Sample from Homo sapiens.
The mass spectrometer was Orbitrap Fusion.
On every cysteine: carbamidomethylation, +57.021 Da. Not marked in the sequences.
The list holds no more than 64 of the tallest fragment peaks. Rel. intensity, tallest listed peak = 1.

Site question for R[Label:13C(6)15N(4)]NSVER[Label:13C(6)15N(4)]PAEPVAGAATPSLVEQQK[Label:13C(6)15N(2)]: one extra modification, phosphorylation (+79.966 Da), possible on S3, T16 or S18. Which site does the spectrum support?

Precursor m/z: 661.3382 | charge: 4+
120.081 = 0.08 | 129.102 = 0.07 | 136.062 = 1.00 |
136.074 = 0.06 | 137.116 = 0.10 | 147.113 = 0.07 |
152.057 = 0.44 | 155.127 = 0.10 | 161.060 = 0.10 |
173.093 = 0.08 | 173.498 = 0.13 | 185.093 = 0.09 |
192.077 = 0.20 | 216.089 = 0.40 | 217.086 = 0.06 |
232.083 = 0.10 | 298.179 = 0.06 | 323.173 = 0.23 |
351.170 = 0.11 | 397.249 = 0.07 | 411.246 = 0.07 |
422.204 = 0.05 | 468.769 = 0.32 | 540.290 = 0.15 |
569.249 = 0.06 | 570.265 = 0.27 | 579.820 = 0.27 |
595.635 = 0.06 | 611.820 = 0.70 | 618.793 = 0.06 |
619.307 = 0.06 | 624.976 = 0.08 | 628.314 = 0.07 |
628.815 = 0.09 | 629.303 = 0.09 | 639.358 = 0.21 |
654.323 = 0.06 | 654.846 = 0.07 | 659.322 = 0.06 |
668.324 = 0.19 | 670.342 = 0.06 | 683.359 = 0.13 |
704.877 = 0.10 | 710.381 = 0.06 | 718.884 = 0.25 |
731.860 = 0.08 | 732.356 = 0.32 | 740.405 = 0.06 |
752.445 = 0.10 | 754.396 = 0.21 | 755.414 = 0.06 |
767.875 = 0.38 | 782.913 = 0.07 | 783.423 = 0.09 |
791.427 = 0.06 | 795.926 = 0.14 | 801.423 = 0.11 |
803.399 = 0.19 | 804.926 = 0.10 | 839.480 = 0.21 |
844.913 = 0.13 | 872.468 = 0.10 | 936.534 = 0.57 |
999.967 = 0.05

Position of the modification: S3. Written out: R[Label:13C(6)15N(4)]NS[Phospho]VER[Label:13C(6)15N(4)]PAEPVAGAATPSLVEQQK[Label:13C(6)15N(2)]. The ion evidence from b9++ at 570.265, b13++ at 732.356 and b14++ at 767.875 matches a modified S3 and not a modification on T16. The site that agrees with b13++ at 732.356, b14++ at 767.875 and y8 at 936.534 is S3 and not S18.

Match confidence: near certain, 99%
Identified fragments:
* 936.534 = y8
* 767.875 = b14++
* 732.356 = b13++
* 468.769 = y8++
* 570.265 = b9++
* 718.884 = b14-H3PO4++
* 639.358 = y5
* 754.396 = b15-H3PO4++
* 839.480 = y7
* 803.399 = b15++
* 668.324 = b11++
* 540.290 = y4
* 683.359 = b13-H3PO4++
* 844.913 = b16-H2O++
* 752.445 = y6
* 155.127 = y1
* 804.926 = b16-H3PO4++
* 137.116 = y1-H2O
* 185.093 = int. PS
* 173.093 = int. AT
* 654.846 = b12-H3PO4++
* 411.246 = y3
* 397.249 = int. PSLV
* 298.179 = int. PSL
* 659.322 = b11-H2O++
* 618.793 = b10++